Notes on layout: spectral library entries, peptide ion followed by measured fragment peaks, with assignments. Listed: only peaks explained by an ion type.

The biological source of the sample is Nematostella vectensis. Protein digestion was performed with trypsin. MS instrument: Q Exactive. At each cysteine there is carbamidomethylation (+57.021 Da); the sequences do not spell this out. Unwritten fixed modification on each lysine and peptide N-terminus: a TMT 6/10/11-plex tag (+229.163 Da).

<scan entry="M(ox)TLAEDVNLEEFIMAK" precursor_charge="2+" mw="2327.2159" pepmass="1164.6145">
<mz_array>120.081 230.169 376.274 377.204 414.254 447.312 478.251 527.337 578.351 591.336 598.375 662.372 691.435 727.416 838.502 842.442 906.441 941.513 967.545 1005.510 1055.554 1096.586 1119.558 1132.615 1168.636 1209.669 1232.642 1297.680 1323.709 1422.779 1426.719 1537.802 1573.793 1666.849 1686.870 1737.881 1738.886</mz_array>
<intensity_array>11 100 63 16 23 51 9 30 56 13 26 7 22 23 22 59 12 17 15 8 20 11 6 25 11 8 6 8 8 11 9 5 8 5 5 6 11</intensity_array>
<ann>"imm. F" "tag ion" "y_1" "b_1" "b_2-CH4SO" "y_2" "b_2" "b_3-CH4SO" "y_3" "b_3" "b_4-CH4SO" "b_4" "y_4" "b_5-CH4SO" "y_5" "b_6-CH4SO" "b_6" "b_7-CH4SO" "y_6" "b_7" "b_8-CH4SO" "y_7" "b_8" "precursor-CH4SO^2+" "b_9-CH4SO" "y_8" "b_9" "b_10-CH4SO" "y_9" "y_10" "b_11-CH4SO" "y_11" "b_12-CH4SO" "y_12" "b_13-CH4SO" "y_13" "y_13 13C"</ann>
</scan>
Estimated confidence: 99%

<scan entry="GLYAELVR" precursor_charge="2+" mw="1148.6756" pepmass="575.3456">
<mz_array>102.055 112.087 136.075 158.092 175.118 185.164 201.086 213.159 230.169 257.160 274.186 287.191 370.244 372.280 387.270 400.275 516.313 535.341 563.338 587.347 606.380 634.374 735.422 763.416 848.506 876.499</mz_array>
<intensity_array>10 9 15 16 100 4 2 2 60 9 4 8 4 6 15 11 3 3 14 3 3 20 7 56 5 28</intensity_array>
<ann>"imm. E" "imm. R-NH3" "imm. Y" "y_1-NH3" "y_1" "int. LV-CO" "int. AE" "int. LV" "tag ion" "y_2-NH3" "y_2" "b_1" "y_3-NH3" "a_2" "y_3" "b_2" "y_4" "a_3" "b_3" "y_5" "a_4" "b_4" "a_5" "b_5" "a_6" "b_6"</ann>
</scan>
Estimated confidence: 99%

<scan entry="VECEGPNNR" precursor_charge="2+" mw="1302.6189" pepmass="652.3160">
<mz_array>102.055 112.087 133.043 158.092 175.118 212.102 230.170 269.123 272.134 289.161 301.243 329.238 386.178 430.285 458.280 483.230 500.255 540.250 557.277 590.315 618.309 643.309 643.801 686.317 719.356 747.352 786.364 804.374 829.323 846.347 957.380 975.392 987.472 1015.467</mz_array>
<intensity_array>5 20 5 11 57 11 100 4 18 9 37 40 9 6 32 7 11 14 84 9 24 12 33 8 24 64 12 67 5 32 6 32 6 19</intensity_array>
<ann>"imm. E" "imm. R-NH3" "imm. C(cam)" "y_1-NH3" "y_1" "int. PN" "tag ion" "int. GPN" "y_2-NH3" "y_2" "a_1" "b_1" "y_3-NH3" "a_2" "b_2" "y_4-NH3" "y_4" "y_5-NH3" "y_5" "a_3" "b_3" "precursor-H2O^2+" "precursor-NH3^2+" "y_6" "a_4" "b_4" "b_5-H2O" "b_5" "y_7-NH3" "y_7" "y_8-H2O" "y_8" "a_7" "b_7"</ann>
</scan>
Estimated confidence: 99%

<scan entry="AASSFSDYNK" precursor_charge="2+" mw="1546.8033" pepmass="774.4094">
<mz_array>230.169 273.211 301.206 372.243 376.274 431.280 459.275 473.290 490.316 518.311 528.295 546.306 653.379 665.379 675.364 693.374 765.398 768.405 780.405 855.436 877.421 895.431 1002.506 1058.493 1089.538 1176.568 1247.604</mz_array>
<intensity_array>100 10 22 13 19 2 11 2 10 3 2 9 25 4 2 6 4 4 4 8 2 25 5 4 5 6 7</intensity_array>
<ann>"tag ion" "a_1" "b_1" "b_2" "y_1" "a_3" "b_3" "y_2-NH3" "y_2" "a_4" "b_4-H2O" "b_4" "y_3" "a_5" "b_5-H2O" "b_5" "precursor-H2O^2+" "y_4" "b_6" "y_5" "b_7-H2O" "b_7" "y_6" "b_8" "y_7" "y_8" "y_9"</ann>
</scan>
Estimated confidence: 99%